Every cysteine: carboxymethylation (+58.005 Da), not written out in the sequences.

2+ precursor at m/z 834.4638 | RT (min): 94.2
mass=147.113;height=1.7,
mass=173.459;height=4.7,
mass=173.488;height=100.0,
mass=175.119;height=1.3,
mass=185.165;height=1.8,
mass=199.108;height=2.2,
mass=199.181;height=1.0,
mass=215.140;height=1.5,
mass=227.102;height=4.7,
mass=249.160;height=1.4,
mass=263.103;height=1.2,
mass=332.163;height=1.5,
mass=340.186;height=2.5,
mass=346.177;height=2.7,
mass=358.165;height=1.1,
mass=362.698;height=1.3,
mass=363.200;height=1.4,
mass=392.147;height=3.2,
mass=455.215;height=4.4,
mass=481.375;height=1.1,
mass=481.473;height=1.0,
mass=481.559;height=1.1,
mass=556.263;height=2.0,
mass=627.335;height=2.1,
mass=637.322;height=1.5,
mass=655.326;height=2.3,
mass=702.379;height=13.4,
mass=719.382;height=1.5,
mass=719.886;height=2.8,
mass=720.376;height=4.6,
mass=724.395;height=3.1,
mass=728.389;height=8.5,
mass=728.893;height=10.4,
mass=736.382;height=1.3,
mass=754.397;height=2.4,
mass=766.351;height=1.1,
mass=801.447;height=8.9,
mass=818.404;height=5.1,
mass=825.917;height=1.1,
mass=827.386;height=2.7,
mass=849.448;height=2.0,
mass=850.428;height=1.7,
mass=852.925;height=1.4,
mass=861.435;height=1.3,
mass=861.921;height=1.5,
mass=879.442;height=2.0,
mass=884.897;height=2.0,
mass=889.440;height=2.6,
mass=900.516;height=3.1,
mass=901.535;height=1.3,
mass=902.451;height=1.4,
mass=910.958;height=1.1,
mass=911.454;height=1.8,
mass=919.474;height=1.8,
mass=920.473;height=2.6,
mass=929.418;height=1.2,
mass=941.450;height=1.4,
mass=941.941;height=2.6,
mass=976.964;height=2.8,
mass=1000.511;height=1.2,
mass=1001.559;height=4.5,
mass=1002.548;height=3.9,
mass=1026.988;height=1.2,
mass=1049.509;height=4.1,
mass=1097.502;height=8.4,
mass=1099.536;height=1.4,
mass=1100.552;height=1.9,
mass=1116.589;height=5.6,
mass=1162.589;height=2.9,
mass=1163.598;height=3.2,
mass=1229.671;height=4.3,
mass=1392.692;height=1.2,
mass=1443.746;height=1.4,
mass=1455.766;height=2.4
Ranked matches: {"LVPELDTVVPLESTR": "99%"}
Theoretical neutral mass: 1666.9142 Da
Error: -0.7 ppm
Matched intensity: 26%
Bond coverage: 9 of 14
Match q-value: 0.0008
Precursor neutral mass: 1666.913 Da
Order taken from the database: L1-V2, P3-E4, P10-E12, S13-T14
Annotated peaks:
y1: 175.119
a2: 185.165
internal PEL: 340.186
y3: 363.200
internal PELD: 455.215
internal PELDT: 556.263
internal PELDTV: 655.326
y6: 702.379
y13-H2O++: 719.382
y13++: 728.389
y13++ isotope: 728.893
y7: 801.447
y8: 900.516
y9: 1001.559
y10: 1116.589
y11: 1229.671
y13: 1455.766

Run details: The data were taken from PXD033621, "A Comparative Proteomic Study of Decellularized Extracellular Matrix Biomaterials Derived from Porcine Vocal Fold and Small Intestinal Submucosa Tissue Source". The sample material stems from Sus scrofa. Experimental condition: material: vocal fold; treatment: native (not decellularized). Digestion of the proteins employed trypsin. MS used: Orbitrap Fusion.